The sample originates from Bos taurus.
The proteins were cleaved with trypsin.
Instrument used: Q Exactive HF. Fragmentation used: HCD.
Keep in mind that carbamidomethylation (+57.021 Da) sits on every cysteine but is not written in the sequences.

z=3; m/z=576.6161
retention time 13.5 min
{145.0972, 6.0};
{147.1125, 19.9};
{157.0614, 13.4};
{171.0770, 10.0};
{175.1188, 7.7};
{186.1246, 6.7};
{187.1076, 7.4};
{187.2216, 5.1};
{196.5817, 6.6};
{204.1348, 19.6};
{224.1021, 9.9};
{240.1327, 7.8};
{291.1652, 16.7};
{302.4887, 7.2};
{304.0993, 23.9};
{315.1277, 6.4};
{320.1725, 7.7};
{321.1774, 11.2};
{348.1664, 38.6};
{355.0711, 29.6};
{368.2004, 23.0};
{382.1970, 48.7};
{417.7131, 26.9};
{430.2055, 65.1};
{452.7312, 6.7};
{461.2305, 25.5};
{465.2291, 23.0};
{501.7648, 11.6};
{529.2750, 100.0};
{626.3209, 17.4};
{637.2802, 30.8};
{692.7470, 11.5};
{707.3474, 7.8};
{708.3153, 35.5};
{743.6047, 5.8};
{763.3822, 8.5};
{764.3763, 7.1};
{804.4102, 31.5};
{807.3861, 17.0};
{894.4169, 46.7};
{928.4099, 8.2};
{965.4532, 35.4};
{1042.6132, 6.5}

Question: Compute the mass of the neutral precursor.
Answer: Neutral mass: 1726.826 Da; formula: (m/z − 1.00728) × 3.

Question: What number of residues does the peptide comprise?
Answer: Its length is 18 residues.

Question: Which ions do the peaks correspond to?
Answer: y1 +K (147.1125), y2 +G (204.1348), y3 +S (291.1652), y5 +SS (465.2291), y7 +GD (637.2802), y8 +A (708.3153), y9 +V (807.3861), y10 +S (894.4169), y11 +A (965.4532), b4 (430.2055), b5 +V (529.2750), b6 +P (626.3209), b7 +H (763.3822), b7(2+) (382.1970), b8(2+) +A (417.7131), b9(2+) +S (461.2305), y2-18 (186.1246), y2-17 (187.1076), b10-18(2+) (501.7648)

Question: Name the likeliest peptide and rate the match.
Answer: RSADVPHASVAGDSSSGK - 0.99